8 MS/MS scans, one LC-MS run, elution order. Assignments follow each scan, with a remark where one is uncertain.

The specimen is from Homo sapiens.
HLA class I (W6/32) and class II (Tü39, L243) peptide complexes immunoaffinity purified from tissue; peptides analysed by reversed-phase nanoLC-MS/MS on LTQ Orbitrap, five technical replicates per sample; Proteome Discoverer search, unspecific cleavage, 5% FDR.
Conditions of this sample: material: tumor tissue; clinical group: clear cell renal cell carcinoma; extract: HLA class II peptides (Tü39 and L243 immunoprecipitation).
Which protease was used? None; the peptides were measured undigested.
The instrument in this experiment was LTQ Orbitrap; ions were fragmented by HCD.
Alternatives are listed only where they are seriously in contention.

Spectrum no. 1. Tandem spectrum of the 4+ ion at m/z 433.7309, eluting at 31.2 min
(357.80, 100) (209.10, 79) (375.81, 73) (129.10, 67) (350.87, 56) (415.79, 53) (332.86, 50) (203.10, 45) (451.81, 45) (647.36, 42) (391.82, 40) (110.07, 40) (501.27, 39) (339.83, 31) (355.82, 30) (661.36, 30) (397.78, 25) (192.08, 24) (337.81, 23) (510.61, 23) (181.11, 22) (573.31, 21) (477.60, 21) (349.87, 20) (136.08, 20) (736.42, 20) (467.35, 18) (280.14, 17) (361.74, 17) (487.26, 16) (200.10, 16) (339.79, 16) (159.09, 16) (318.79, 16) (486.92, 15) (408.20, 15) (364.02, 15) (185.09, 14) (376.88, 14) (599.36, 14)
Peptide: AHAQVTWHKRGGSLPS
Match probability: 0.90
PTMs: none; Share of listed intensity explained: 22%; Taxon: Homo sapiens; Order not shown by the fragments: A1-H2, V5-L14, P15-S16
Assignments: 209.10: b2 | 203.10: y2 | 110.07: imm. H | 510.61: b14^3 | 181.11: a2 | 280.14: b3 | 159.09: imm. W | 408.20: b4 | 185.09: y2-18

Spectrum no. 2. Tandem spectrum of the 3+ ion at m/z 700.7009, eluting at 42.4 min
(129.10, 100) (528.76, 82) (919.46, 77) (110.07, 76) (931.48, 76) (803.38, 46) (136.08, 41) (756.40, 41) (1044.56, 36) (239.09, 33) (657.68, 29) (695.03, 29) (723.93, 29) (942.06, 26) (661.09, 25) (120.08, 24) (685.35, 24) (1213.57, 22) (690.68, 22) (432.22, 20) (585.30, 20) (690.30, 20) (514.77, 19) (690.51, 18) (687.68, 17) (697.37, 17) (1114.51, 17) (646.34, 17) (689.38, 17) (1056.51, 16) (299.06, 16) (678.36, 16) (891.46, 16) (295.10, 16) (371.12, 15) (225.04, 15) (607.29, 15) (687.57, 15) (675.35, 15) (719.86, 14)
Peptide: ERAQSIAYHLKIEEQRE
Match probability: 0.90
PTMs: none; Share of listed intensity explained: 52%; Taxon: Homo sapiens; Order not shown by the fragments: R2-A7, Q15-E17
Assignments: 528.76: b9^2 | 919.46: b8 | 110.07: imm. H | 931.48: y7 | 803.38: y6 | 136.08: imm. Y | 756.40: b7 | 1044.56: y8 | 657.68: y16^3 | 695.03: precursor-17^3 | 432.22: y3 | 585.30: b10^2 | 690.30: y5 | 1056.51: b9 | 891.46: a8

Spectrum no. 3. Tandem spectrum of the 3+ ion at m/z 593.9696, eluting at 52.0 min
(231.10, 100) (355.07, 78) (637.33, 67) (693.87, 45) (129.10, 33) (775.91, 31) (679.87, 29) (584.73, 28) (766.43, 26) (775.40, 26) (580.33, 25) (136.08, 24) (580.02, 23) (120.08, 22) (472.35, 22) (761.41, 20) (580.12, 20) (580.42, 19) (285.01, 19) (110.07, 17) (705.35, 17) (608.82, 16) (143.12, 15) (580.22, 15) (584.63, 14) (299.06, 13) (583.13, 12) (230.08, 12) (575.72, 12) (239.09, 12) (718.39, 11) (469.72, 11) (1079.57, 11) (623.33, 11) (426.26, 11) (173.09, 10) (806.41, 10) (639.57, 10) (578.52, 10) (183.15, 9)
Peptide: DNPLFKSATTTVM[Oxidation]NPK
Match probability: 0.60
Not ruled out: none of these, probability 0.40
Assignments: 129.10: y1-18 | 775.91: y14^2 | 120.08: imm. F | 705.35: y6 | 230.08: b2 | 718.39: y13-18^2 | 806.41: y7

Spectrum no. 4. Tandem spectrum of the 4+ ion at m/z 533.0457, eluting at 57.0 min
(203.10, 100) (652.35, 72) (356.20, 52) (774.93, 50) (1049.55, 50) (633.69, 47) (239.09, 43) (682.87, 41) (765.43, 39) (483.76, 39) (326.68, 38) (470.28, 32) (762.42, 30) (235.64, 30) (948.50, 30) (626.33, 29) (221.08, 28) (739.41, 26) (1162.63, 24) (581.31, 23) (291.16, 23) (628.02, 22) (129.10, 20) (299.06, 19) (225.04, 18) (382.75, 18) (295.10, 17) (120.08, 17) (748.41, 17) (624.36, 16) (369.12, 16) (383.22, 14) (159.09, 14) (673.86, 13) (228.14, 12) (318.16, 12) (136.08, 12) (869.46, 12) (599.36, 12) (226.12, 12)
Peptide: ARQPQAIITWYKRGGSLPS
Match probability: 0.90
PTMs: none; Share of listed intensity explained: 53%; Taxon: Homo sapiens; Order not shown by the fragments: A1-R2, P4-Q5, T9-L17, P18-S19
Assignments: 203.10: y2 | 652.35: b6 | 356.20: b3 | 774.93: y14^2 | 682.87: y12^2 | 765.43: b7 | 326.68: b6^2 | 626.33: y11^2 | 739.41: y13^2 | 581.31: b5 | 291.16: b5^2 | 748.41: b7-17 | 383.22: b7^2 | 159.09: imm. W | 673.86: y12-18^2 | 228.14: b2 | 318.16: b6-17^2 | 136.08: imm. Y | 226.12: int(QP)

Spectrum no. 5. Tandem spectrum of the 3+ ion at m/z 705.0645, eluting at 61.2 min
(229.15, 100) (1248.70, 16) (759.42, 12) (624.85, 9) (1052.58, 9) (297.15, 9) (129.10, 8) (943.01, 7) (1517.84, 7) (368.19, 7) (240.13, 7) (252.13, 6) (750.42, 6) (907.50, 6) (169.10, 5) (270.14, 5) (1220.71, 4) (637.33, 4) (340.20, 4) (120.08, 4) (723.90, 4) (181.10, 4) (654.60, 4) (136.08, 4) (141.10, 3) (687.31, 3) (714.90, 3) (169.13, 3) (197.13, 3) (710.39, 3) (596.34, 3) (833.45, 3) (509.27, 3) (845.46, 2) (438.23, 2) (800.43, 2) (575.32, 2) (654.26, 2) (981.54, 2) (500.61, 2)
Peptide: ERKPAAGLSAAPVPTAPAAGAPL
Match probability: 0.90
PTMs: none; Share of listed intensity explained: 84%; Taxon: Homo sapiens; Order not shown by the fragments: E1-G7, L8-A10, P14-T15, P17-G20, P22-L23
Assignments: 229.15: y2 | 1248.70: b13 | 759.42: b16^2 | 624.85: b13^2 | 1052.58: b11 | 297.15: int(PAAG) | 943.01: b21^2 | 1517.84: b16 | 368.19: int(PAAGA) | 240.13: int(PAA) | 252.13: int(PTA-18) | 750.42: y9-18 | 907.50: b20^2 | 169.10: int(PA) | 270.14: int(PTA) | 1220.71: a13 | 723.90: b15^2 | 141.10: int(PA-28) | 714.90: b15-18^2 | 169.13: int(PV-28) | 197.13: int(PV) | 710.39: b7 | 596.34: y7 | 509.27: int(PTAPAA) | 438.23: int(PTAPA) | 575.32: b12^2 | 981.54: b10

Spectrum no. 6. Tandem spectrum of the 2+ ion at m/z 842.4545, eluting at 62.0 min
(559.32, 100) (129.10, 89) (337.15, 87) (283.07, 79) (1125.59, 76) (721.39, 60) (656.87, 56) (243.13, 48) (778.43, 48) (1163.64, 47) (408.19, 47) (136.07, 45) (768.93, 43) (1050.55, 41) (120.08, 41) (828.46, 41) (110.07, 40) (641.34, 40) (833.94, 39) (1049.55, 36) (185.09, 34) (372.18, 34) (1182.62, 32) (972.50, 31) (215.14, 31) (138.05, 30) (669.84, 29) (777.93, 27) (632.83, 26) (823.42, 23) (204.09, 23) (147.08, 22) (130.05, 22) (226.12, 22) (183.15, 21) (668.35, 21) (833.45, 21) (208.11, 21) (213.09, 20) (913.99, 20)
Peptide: LEELARQAVDRALAE
Match probability: 0.90
PTMs: none; Share of listed intensity explained: 42%; Taxon: Homo sapiens; Order not shown by the fragments: L1-E2, L4-R6, Q7-D10, A12-A14
Assignments: 559.32: y5 | 1125.59: b10 | 721.39: y13^2 | 656.87: y12^2 | 243.13: b2 | 768.93: b14^2 | 641.34: b11^2 | 833.94: precursor-17^2 | 372.18: b3 | 1182.62: y11-17 | 972.50: y9 | 215.14: a2 | 632.83: b11-17^2 | 130.05: y1-18 | 668.35: b12-17^2 | 833.45: precursor-18^2

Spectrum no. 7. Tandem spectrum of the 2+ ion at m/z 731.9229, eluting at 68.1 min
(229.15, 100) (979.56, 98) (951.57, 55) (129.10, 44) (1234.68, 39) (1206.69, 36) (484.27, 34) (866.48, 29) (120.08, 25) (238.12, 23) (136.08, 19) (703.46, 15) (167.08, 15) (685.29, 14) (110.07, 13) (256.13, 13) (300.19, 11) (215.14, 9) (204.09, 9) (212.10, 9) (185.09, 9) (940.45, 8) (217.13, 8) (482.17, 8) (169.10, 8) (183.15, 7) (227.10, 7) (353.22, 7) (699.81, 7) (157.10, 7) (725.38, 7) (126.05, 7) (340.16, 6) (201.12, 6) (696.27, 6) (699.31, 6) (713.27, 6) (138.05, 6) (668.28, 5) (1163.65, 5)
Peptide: NGLRAVSPAIPSAPL
Match probability: 0.90
PTMs: none; Share of listed intensity explained: 65%; Taxon: Homo sapiens; Order not shown by the fragments: N1-A9, P11-S12, P14-L15
Assignments: 229.15: y2 | 979.56: b10 | 951.57: a10 | 1234.68: b13 | 1206.69: a13 | 484.27: y5 | 866.48: b9 | 238.12: int(SPA-18) | 167.08: int(SP-18) | 256.13: int(SPA) | 300.19: y3 | 185.09: int(SP) | 169.10: int(PA) | 157.10: int(SP-28) | 1163.65: b12

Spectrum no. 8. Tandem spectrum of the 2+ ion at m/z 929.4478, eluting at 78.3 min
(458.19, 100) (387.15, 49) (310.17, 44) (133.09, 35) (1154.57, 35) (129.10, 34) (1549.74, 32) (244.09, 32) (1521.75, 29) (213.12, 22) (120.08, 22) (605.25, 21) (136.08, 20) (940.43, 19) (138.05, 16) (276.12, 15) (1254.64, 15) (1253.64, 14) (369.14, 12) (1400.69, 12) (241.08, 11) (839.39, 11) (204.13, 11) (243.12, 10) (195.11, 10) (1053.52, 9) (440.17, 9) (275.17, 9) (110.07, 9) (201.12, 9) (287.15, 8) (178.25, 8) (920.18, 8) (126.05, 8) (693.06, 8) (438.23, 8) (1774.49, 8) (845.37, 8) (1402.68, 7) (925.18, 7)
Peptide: [Acetyl]-TDQAFVTLTTNDAYAKG
Match probability: 0.99
PTMs: acetylation on the N-terminus; Share of listed intensity explained: 56%; Taxon: Homo sapiens; Order not shown by the fragments: T1-Q3, T10-A13, K16-G17
Assignments: 458.19: b4 | 387.15: b3 | 1154.57: y11 | 244.09: int(DQ) | 120.08: imm. F | 605.25: b5 | 136.08: imm. Y | 940.43: y9 | 1254.64: y12 13C | 1253.64: y12 | 369.14: b3-18 | 1400.69: y13 | 241.08: b2-18 | 839.39: y8 | 204.13: y2 | 1053.52: y10 | 440.17: b4-18 | 275.17: y3 | 201.12: int(VT) | 438.23: y4